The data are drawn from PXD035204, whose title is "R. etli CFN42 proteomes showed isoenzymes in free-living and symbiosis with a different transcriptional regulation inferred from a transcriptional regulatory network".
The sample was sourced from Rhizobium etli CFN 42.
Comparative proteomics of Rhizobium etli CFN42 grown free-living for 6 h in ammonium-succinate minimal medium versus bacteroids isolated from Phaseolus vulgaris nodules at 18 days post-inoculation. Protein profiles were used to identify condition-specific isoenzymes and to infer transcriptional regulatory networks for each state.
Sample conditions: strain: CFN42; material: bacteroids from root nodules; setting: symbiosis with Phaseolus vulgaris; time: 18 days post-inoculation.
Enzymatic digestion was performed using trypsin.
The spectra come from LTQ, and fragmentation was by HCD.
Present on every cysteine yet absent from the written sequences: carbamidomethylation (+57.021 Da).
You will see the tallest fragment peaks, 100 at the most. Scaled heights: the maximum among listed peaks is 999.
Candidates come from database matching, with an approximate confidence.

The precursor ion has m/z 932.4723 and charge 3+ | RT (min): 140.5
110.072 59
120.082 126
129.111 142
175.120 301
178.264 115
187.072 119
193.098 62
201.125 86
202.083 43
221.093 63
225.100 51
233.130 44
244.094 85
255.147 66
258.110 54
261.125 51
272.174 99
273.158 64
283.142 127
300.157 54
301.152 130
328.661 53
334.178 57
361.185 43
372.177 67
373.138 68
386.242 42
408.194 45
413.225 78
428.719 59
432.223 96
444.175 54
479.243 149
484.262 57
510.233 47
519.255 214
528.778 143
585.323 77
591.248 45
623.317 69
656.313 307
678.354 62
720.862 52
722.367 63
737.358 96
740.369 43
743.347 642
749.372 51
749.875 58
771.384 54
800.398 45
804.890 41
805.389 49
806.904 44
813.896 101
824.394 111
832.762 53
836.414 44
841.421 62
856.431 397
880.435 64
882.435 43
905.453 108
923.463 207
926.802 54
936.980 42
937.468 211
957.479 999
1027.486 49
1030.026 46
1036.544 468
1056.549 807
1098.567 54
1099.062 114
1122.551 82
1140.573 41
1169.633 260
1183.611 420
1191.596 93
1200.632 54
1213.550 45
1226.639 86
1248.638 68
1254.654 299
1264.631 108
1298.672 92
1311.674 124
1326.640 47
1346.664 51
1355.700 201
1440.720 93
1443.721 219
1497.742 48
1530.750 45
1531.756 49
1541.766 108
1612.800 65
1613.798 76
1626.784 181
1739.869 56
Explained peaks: y1 at 175.12, y3 at 361.19, y4 at 432.22, y5 at 519.26, y6 at 656.31, y6^2 at 328.66, y7 at 743.35, y7^2 at 372.18, y8 at 856.43, y8^2 at 428.72, y9 at 957.48, y9^2 at 479.24, y10 at 1056.55, y10^2 at 528.78, y11 at 1169.63, y11^2 at 585.32, y12 at 1298.67, y13 at 1355.70, y13^2 at 678.35, y15 at 1541.77, y15^2 at 771.38, y16 at 1612.80, y16^2 at 806.90, y17^2 at 880.44, y18^2 at 936.98, y20^2 at 1030.03, y21^2 at 1098.57, y23^2 at 1191.60, b3 at 202.08, b4 at 301.15, b8 at 737.36, b9 at 824.39, b10 at 923.46, b11 at 1036.54, b12 at 1183.61, b13 at 1254.65, b14 at 1311.67, b15 at 1440.72, b15^2 at 720.86, b16 at 1497.74, b16^2 at 749.37, b17 at 1626.78, b17^2 at 813.90, b18 at 1739.87, b4-H2O at 283.14, b10-H2O at 905.45, b16-H2O^2 at 740.37, b17-H2O^2 at 804.89, a4 at 273.16, precursor-NH3^3 at 926.80, int(GE) at 187.07, int(VT) at 201.13, int(HS) at 225.10, int(GEG) at 244.09, int(AGE) at 258.11, int(IGE) at 300.16, int(GEGE) at 373.14, imm(H) at 110.07, imm(F) at 120.08, b16^2 M+1 at 749.88, b17-H2O^2 M+1 at 805.39, y21^2 M+1 at 1099.06, y16 M+1 at 1613.80
Sequence: GGSVIGEHSVLFAGEGEIVTLSHSAADR
Match probability: 0.99
Could also be: none
Calculated mass: 2794.3886 Da | Mass error: +2.3 ppm | Share of listed intensity explained: 78% | Bond coverage: 23 of 27 | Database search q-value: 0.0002 | Organism: Rhizobium etli | Neutral mass: 2794.395 Da | Order not fixed by the main ion series: G1-S3, G6-E7, A26-D27